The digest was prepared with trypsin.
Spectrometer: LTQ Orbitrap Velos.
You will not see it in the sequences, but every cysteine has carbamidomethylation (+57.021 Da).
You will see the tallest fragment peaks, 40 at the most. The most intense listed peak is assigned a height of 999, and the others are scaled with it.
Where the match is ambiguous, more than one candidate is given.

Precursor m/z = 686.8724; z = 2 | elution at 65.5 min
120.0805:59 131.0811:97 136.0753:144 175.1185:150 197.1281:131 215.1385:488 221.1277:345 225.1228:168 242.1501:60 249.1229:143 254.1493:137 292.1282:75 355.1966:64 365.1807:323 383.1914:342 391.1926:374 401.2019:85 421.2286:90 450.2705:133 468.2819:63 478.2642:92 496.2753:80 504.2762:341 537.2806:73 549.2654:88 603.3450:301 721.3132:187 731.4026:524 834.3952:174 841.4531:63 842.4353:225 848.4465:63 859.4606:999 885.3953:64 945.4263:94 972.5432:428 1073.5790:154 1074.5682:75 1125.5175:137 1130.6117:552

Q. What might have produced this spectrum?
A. {"ELGTIQQVISER": "very strong, 99%"}

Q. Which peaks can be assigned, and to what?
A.
y1 175.1185
a2 215.1385
b2-H2O 225.1228
internal-IQ 242.1501
b4-H2O 383.1914
y3 391.1926
b4 401.2019
y7-H2O²⁺ 421.2286
y8-NH3²⁺ 478.2642
b5-H2O 496.2753
y4 504.2762
y5 603.3450
y6 731.4026
y7-H2O 841.4531
y7-NH3 842.4353
y7 859.4606
y8 972.5432
y10 1130.6117

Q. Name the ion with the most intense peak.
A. m/z 859.4606 is assigned as y7, that is, the last 7 residues (QQVISER), charge 1+.

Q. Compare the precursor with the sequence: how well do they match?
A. The theoretical value, m/z 686.8752, yields a relative error of -4.0 ppm.